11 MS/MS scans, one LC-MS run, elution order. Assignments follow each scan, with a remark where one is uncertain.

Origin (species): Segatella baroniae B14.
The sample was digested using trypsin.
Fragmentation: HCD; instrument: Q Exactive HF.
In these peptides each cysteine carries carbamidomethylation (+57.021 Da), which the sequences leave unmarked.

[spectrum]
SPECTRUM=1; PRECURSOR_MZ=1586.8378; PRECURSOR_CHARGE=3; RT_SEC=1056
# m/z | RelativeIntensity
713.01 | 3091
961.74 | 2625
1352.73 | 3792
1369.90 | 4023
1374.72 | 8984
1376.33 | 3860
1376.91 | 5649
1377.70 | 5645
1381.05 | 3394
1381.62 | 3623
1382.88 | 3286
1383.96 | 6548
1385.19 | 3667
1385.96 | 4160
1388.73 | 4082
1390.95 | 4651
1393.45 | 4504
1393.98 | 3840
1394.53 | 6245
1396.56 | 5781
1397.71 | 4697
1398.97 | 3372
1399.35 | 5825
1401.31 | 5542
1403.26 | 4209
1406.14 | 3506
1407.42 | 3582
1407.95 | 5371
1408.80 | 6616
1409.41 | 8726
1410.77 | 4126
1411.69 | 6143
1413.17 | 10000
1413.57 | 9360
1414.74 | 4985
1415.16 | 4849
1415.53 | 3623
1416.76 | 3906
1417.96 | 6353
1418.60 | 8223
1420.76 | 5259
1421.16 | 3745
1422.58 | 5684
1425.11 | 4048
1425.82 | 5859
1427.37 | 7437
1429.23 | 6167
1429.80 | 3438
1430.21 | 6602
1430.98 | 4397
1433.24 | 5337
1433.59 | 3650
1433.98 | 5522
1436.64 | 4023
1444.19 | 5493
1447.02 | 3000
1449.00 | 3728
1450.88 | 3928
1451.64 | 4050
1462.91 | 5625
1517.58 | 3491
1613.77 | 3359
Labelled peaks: no ion series assigned
Suggested sequence: not identified

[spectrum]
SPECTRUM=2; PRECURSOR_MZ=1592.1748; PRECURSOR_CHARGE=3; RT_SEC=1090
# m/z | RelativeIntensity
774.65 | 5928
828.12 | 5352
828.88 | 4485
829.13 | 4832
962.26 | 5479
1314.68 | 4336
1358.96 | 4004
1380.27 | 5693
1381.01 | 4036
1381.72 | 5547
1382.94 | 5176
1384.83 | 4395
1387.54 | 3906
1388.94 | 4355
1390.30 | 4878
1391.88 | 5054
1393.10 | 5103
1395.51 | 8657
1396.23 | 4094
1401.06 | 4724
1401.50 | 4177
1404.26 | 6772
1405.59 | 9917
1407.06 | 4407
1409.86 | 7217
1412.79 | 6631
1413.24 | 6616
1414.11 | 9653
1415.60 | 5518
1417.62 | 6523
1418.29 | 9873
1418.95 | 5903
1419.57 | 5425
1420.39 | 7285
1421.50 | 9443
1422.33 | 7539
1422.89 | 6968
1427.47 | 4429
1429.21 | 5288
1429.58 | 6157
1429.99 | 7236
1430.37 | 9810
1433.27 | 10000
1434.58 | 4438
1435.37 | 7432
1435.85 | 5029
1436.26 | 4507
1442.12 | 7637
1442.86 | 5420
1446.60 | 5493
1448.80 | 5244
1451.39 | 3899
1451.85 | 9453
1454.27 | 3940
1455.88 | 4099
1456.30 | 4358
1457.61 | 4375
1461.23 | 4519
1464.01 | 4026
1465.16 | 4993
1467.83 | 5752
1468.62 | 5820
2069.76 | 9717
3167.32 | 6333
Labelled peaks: no ion series assigned
Suggested sequence: not identified

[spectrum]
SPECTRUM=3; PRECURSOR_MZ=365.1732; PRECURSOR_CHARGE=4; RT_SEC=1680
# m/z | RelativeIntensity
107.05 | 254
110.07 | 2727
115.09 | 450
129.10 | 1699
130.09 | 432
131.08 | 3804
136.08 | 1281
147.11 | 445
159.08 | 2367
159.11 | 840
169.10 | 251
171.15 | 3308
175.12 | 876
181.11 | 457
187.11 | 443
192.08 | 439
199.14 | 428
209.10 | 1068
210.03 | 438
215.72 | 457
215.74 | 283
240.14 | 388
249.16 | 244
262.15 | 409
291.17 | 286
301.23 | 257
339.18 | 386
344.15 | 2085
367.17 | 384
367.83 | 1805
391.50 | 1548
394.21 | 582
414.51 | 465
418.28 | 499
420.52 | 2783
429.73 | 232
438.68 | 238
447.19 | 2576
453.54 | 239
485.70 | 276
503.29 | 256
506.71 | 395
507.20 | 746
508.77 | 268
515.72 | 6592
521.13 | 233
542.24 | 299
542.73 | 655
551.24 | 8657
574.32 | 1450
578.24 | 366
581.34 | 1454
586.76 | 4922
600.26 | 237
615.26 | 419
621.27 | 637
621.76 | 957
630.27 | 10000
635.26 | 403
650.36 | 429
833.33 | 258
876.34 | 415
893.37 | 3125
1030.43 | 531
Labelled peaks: no ion series assigned
Suggested sequence: unidentified

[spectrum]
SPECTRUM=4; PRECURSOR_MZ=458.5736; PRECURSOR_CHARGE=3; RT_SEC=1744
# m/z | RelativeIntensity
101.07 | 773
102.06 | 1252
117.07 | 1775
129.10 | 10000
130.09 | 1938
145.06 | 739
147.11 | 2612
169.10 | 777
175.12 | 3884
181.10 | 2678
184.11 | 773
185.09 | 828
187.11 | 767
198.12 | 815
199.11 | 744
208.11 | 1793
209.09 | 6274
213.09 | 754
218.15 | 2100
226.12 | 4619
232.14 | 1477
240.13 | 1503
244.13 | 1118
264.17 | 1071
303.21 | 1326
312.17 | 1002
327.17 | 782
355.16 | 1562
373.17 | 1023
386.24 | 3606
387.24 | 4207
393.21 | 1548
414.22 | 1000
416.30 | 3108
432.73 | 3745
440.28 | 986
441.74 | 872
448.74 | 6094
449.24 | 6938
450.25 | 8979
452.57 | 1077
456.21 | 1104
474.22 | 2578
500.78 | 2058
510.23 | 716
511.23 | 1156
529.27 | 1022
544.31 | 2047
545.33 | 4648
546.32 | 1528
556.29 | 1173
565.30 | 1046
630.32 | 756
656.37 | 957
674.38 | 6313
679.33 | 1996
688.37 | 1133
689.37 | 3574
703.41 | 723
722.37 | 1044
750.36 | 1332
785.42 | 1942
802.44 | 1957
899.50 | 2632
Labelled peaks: no ion series assigned
Suggested sequence: no reliable match

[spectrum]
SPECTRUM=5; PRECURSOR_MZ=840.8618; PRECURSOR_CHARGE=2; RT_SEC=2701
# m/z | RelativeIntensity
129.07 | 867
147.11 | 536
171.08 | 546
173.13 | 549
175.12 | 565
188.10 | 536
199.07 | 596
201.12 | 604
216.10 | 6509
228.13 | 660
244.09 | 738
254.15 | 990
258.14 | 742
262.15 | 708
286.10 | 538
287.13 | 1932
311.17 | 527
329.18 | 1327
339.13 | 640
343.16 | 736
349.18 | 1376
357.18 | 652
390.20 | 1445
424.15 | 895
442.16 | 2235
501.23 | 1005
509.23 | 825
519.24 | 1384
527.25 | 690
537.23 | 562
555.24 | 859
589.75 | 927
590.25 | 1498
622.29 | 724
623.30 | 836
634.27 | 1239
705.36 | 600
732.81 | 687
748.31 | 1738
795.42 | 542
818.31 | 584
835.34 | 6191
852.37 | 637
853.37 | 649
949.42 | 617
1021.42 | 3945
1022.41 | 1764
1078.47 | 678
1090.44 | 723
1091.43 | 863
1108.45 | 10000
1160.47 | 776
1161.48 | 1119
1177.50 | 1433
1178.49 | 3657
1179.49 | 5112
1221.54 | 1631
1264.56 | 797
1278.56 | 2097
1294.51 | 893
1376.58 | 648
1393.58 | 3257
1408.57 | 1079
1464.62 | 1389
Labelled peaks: no ion series assigned
Suggested sequence: unknown

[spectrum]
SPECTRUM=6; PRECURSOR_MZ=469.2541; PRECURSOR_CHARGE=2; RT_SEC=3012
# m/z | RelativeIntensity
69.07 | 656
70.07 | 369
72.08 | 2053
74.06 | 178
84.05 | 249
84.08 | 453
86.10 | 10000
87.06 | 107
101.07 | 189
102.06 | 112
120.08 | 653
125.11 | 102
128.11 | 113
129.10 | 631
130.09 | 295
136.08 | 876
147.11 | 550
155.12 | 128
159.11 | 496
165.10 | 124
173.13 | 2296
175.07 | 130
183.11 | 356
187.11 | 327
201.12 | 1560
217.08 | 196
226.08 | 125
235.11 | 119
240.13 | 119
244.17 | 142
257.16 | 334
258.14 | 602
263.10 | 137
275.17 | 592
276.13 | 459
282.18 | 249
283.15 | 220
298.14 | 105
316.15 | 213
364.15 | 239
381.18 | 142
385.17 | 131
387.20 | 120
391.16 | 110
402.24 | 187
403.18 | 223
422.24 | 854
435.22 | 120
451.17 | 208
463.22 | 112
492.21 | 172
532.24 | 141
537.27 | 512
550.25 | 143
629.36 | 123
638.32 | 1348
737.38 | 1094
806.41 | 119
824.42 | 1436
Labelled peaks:
y1: 147.11
y2: 275.17
y3: 422.24
y4: 537.27
y5: 638.32
y6: 737.38
y7: 824.42
b2: 201.12
y1-H2O: 129.10
y1-NH3: 130.09
y2-H2O: 257.16
y2-NH3: 258.14
y7-H2O: 806.41
b2-H2O: 183.11
b3-H2O: 282.18
a2: 173.13
internal SV-CO: 159.11
internal SV: 187.11
internal TD: 217.08
internal DF-CO: 235.11
internal DF: 263.10
internal FQ: 276.13
internal VTD-H2O: 298.14
internal VTD: 316.15
internal TDF: 364.15
internal SVTD: 403.18
internal VTDF: 463.22
internal TDFQ: 492.21
V immonium: 72.08
T immonium: 74.06
Q-NH3 immonium: 84.05
K-NH3 immonium: 84.08
L/I immonium: 86.10
Q immonium: 101.07
F immonium: 120.08
Suggested sequence: ISVTDFQK
Certainty: secure
Modified residues: none | Theoretical neutral mass: 936.4916 Da | Backbone bonds with an ion: 7 of 7 | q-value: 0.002 | Protein: Uncharacterized protein (PBR_0176, D8DZW9) | Protein's organism: Segatella baroniae | Residues the ladder does not order: none

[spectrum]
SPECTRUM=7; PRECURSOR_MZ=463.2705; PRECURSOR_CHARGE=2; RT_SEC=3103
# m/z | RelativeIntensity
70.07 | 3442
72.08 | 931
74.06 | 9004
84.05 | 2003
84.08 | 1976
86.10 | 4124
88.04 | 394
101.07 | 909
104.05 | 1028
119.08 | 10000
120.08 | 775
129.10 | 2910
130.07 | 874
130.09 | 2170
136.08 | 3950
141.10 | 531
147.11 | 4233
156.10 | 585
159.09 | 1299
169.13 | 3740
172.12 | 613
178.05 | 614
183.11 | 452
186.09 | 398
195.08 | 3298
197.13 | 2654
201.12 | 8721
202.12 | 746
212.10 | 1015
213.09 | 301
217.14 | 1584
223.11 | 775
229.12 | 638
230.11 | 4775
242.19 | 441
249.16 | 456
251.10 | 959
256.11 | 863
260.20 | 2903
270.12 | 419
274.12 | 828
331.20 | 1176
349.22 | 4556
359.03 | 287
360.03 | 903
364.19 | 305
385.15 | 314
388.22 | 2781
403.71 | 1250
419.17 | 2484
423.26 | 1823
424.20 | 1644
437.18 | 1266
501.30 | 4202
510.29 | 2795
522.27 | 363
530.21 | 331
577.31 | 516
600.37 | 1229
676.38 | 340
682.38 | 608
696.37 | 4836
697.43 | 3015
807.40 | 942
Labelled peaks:
y1: 147.11
y3: 331.20
y4: 388.22
y5: 501.30
y6: 600.37
y7: 697.43
y7++: 349.22
b2: 229.12
y1-H2O: 129.10
y1-NH3: 130.09
a1: 88.04
a2: 201.12
P immonium: 70.07
V immonium: 72.08
K-NH3 immonium: 84.08
L/I immonium: 86.10
Suggested sequence: DIPVIGPSK
Certainty: probable
Modified residues: none | Theoretical neutral mass: 924.5280 Da | Backbone bonds with an ion: 6 of 8 | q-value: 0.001 | Protein: Phosphoribosylamine--glycine ligase (purD, D8DT95) | Protein's organism: Segatella baroniae | Residues the ladder does not order: D1-I2, P7-S8

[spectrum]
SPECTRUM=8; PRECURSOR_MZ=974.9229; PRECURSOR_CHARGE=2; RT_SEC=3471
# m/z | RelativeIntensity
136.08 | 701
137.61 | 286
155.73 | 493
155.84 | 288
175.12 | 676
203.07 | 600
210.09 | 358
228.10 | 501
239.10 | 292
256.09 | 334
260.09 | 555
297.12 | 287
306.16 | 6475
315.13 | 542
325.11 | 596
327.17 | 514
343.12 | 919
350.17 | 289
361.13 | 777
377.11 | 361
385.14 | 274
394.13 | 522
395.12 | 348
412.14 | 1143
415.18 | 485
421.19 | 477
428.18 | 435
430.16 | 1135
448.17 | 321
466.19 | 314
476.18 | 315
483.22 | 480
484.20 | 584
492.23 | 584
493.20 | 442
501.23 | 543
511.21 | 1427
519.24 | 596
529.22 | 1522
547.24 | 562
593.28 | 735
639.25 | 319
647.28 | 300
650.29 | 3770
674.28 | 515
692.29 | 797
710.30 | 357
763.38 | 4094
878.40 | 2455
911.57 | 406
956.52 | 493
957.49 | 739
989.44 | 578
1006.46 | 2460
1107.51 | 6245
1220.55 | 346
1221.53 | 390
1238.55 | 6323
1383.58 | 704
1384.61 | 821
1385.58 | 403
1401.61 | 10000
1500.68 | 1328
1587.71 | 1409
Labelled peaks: no ion series assigned
Suggested sequence: no reliable match

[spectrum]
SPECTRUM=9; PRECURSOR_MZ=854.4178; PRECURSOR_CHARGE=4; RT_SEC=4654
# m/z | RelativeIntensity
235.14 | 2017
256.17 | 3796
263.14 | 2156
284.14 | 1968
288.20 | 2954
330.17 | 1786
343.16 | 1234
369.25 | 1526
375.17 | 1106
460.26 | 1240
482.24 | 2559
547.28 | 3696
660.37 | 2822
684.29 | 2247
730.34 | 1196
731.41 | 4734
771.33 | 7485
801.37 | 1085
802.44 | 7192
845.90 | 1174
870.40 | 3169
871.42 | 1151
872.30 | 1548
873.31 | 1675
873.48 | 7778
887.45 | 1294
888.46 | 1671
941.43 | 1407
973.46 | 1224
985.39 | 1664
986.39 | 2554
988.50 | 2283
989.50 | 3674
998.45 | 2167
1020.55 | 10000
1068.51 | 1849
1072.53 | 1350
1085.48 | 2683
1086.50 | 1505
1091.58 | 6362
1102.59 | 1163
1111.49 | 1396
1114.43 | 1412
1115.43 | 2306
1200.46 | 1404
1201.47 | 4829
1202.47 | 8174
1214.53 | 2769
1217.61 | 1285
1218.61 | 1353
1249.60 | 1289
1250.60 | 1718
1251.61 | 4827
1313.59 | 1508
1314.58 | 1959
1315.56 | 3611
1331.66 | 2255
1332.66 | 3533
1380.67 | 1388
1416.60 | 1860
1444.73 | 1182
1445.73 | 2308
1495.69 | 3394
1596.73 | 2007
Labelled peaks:
y4: 482.24
y6: 684.29
y7: 771.33
y8: 870.40
y9: 941.43
y10: 998.45
y11: 1085.48
y12: 1214.53
y13: 1313.59
y15: 1596.73
b3: 256.17
b4: 369.25
Suggested sequence: AALLPSLSASTSQNVNYTPWVESGAVSSDGYSR
Certainty: probable
Modified residues: none | Theoretical neutral mass: 3413.6375 Da | Backbone bonds with an ion: 12 of 32 | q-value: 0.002 | Protein: Outer membrane efflux protein (PBR_0522, D8DYZ4) | Protein's organism: Segatella baroniae | Residues the ladder does not order: A1-L3, P5-T18, P19-W20, S28-D29, G30-R33
Probable co-eluting peptide: TLDECAFAAAISGDLR (2+, m/z 855.41): y2 288.20, b3 330.17, y5 547.28, y6 660.37, y8 802.44, y9 873.48, y10 1020.55, y11 1091.58, y12 1251.61, y14 1495.69

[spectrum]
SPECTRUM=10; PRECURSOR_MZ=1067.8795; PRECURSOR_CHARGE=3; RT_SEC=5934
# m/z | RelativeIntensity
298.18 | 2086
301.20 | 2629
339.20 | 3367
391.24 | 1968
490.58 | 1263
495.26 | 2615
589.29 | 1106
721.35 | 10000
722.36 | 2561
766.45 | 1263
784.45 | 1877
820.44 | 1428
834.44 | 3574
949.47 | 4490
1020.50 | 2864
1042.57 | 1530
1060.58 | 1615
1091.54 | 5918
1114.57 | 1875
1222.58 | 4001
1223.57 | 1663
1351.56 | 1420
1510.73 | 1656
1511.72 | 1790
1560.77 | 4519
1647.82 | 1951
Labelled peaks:
y4: 495.26
y6: 721.35
y7: 834.44
y8: 949.47
y9: 1020.50
y10: 1091.54
y11: 1222.58
y14: 1560.77
y15: 1647.82
b8: 784.45
b3-H2O: 298.18
b8-H2O: 766.45
internal PLQ: 339.20
Suggested sequence: TTLVGQLALYVTMYSPLQMAADLPENYAK
Certainty: probable
Modified residues: none | Theoretical neutral mass: 3200.6138 Da | Backbone bonds with an ion: 10 of 28 | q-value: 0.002 | Protein: Alpha-glucosidase (susB, D8DXY7) | Protein's organism: Segatella baroniae | Residues the ladder does not order: T1-A8, L9-Y14, P16-Q18, P24-E25, N26-K29

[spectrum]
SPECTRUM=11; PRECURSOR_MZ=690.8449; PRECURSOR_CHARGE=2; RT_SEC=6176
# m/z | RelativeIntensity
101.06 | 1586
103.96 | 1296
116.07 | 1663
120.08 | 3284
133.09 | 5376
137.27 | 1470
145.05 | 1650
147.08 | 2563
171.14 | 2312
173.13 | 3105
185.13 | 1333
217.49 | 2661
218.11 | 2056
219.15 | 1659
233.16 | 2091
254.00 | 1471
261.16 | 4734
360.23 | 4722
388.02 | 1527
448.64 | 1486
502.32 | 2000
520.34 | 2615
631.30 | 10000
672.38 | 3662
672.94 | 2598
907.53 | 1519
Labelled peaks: no ion series assigned
Suggested sequence: none found